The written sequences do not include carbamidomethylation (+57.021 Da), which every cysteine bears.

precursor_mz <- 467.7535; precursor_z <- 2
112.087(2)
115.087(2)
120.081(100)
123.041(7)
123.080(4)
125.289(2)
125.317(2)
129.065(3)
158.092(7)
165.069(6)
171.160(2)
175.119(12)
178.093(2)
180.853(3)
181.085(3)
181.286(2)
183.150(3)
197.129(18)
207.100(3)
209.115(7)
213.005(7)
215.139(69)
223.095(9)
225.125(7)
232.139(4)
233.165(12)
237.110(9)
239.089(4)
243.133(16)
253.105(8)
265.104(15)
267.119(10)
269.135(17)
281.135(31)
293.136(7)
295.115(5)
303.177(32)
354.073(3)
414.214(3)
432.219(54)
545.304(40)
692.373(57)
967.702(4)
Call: ELFLEAGR (secure)
Chemical formula: C42H67N11O13
Intensity explained: 65%
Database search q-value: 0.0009
From protein: Dihydroxy-acid dehydratase (ilvD, Q31QL1)
Species: Synechococcus elongatus
Observed mass: 933.492 Da
Order taken from the database: E1-L2
Explained peaks:
112.087(2) "imm(R-NH3)"
115.087(2) "?"
120.081(100) "imm(F)"
123.041(7) "?"
123.080(4) "?"
125.289(2) "?"
125.317(2) "?"
129.065(3) "internal AG"
158.092(7) "y1-NH3"
165.069(6) "?"
171.160(2) "?"
175.119(12) "y1"
178.093(2) "?"
180.853(3) "?"
181.085(3) "?"
181.286(2) "?"
183.150(3) "?"
197.129(18) "?"
207.100(3) "?"
209.115(7) "?"
213.005(7) "?"
215.139(69) "a2"
223.095(9) "?"
225.125(7) "b2-H2O"
232.139(4) "y2"
233.165(12) "?"
237.110(9) "?"
239.089(4) "?"
243.133(16) "b2"
253.105(8) "?"
265.104(15) "?"
267.119(10) "?"
269.135(17) "?"
281.135(31) "?"
293.136(7) "?"
295.115(5) "?"
303.177(32) "y3"
354.073(3) "?"
414.214(3) "?"
432.219(54) "y4"
545.304(40) "y5"
692.373(57) "y6"
967.702(4) "?"

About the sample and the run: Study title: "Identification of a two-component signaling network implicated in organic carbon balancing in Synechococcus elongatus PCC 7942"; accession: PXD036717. Taxonomy: Synechococcus elongatus PCC 7942 = FACHB-805. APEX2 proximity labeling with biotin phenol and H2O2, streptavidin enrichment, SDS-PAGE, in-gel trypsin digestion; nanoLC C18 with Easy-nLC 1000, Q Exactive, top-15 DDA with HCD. The sample: strain: PCC 7942; material: cells; genotype: sucrose export strain (CscB-SPS); extract: streptavidin-enriched biotinylated proteins; comparison: ManS-APEX2 bait versus parent strain without fusion. The peptides come from proteins digested with trypsin. Source instrument: Q Exactive. Where isotope peaks gave a fragment's charge, it was converted to its singly charged m/z.